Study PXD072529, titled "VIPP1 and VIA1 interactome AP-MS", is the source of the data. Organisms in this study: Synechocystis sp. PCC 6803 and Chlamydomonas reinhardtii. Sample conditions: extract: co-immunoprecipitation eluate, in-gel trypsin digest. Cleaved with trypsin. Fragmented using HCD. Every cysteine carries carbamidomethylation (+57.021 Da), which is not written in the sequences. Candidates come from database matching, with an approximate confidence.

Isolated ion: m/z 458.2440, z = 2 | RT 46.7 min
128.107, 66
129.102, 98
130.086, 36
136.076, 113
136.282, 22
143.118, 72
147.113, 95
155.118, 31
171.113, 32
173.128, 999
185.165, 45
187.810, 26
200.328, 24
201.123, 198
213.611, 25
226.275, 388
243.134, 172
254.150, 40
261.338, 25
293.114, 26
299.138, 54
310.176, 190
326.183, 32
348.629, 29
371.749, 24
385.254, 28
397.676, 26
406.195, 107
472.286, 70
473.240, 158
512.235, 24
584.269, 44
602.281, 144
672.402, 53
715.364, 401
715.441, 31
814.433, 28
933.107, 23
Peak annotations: [(147.11, "y(1)"), (310.18, "y(2)"), (473.24, "y(3)"), (602.28, "y(4)"), (715.36, "y(5)"), (814.43, "y(6)"), (201.12, "b(2)"), (129.10, "y(1)-H2O"), (130.09, "y(1)-NH3"), (584.27, "y(4)-H2O"), (173.13, "a(2)"), (243.13, "int IE"), (293.11, "int EY"), (406.20, "int IEY"), (136.08, "imm Y")]
Best candidate: TVIEYYK, 99%
Mass error: -1.6 ppm; Protein match: Eukaryotic translation initiation factor 3 subunit G (CHLRE_06g269450v5, A0A2K3DN75); Measured neutral mass: 914.473 Da